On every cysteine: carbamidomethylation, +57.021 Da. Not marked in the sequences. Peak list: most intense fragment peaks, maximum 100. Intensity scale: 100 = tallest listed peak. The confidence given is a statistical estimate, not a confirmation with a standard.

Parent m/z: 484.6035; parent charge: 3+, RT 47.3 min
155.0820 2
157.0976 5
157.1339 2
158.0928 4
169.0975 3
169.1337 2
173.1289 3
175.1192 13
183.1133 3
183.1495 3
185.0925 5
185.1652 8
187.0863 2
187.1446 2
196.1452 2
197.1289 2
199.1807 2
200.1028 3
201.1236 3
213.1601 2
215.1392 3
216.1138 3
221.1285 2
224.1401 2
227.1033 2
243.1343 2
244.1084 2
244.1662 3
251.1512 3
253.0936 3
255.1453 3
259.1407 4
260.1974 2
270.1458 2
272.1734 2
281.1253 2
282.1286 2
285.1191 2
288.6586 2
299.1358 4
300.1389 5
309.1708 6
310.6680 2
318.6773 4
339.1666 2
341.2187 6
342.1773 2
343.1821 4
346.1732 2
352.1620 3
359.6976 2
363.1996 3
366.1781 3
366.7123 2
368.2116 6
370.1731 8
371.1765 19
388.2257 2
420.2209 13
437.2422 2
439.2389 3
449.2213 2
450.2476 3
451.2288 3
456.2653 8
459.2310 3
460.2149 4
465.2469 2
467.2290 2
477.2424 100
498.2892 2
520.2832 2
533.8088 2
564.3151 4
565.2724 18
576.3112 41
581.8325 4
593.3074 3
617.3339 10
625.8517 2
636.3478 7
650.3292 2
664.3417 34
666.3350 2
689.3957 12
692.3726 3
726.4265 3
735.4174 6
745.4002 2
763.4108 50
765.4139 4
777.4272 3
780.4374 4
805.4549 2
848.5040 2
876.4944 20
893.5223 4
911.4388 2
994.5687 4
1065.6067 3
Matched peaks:
175.1192	y1 +R
363.1996	y3 +ST
420.2209	y4 +G
477.2424	y5 +G
576.3112	y6 +V
288.6586	y6++
689.3957	y7 +L
200.1028	b2 +AQ
450.2476	b4 +IH
565.2724	b5 +D
664.3417	b6 +V
763.4108	b7 +V
876.4944	b8 +L
158.0928	y1-NH3
259.1407	y2-NH3
346.1732	y3-NH3
459.2310	y5-H2O
460.2149	y5-NH3
745.4002	b7-H2O
636.3478	a6
735.4174	a7
848.5040	a8
157.0976	int(VG)
185.1652	int(VL-CO)
213.1601	int(VL)
251.1512	int(IH)
253.0936	int(HD)
352.1620	int(HDV)
366.1781	int(IHD)
451.2288	int(HDVV)
465.2469	int(IHDV)
Match: AQIHDVVLVGGSTR
Confidence: secure
Other contenders: none
Mass error: -0.4 ppm
Bond coverage: 10 of 13
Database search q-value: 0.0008
Protein: Heat shock 70 kDa protein 6 (HSPA6, P17066)
Location: 331-344
Order not fixed by the main ion series: A1-Q2, I3-H4, S12-T13

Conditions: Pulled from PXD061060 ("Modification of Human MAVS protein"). Organism: Homo sapiens. Peptides were produced with trypsin as the protease. MS2 spectra: HCD, acquired on Orbitrap Exploris 480.